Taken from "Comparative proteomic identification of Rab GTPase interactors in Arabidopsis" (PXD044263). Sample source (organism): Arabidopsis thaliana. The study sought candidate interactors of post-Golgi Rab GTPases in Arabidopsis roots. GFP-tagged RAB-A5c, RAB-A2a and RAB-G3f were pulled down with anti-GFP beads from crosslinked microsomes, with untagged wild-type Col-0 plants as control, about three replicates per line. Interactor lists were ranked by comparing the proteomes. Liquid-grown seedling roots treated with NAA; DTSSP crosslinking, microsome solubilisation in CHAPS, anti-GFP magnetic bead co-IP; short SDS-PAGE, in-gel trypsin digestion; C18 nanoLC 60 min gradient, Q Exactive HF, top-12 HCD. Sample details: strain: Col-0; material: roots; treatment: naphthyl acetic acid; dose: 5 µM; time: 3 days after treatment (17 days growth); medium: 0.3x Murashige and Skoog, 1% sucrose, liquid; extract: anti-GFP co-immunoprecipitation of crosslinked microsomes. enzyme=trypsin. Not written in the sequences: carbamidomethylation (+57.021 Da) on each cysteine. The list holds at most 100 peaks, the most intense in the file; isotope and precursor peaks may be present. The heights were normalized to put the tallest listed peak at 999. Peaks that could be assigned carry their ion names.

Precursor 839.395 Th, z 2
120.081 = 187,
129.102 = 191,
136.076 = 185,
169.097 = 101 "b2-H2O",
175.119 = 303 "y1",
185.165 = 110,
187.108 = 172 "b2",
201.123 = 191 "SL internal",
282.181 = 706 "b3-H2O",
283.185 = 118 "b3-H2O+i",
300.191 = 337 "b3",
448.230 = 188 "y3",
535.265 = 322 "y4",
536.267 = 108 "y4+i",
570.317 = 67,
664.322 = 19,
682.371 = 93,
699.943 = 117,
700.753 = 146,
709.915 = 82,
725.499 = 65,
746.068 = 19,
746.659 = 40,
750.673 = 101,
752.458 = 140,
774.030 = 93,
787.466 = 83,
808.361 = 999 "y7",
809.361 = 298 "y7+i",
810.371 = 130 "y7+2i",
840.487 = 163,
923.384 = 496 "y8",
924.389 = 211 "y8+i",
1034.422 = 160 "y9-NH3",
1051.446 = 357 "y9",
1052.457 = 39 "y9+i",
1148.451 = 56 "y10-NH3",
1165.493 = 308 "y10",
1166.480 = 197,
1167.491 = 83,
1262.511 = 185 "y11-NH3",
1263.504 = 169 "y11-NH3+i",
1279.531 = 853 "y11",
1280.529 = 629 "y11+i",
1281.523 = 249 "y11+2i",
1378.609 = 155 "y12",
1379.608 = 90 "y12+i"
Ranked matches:
- VSLVNNQDGSESSWR (prob. 99%)
Formula: C69H108N22O27; Explained intensity: 78%; Backbone bonds with an ion: 10 of 14; Measured neutral mass: 1676.775 Da; Residues the ladder does not order: V1-S2, G9-E11, S13-W14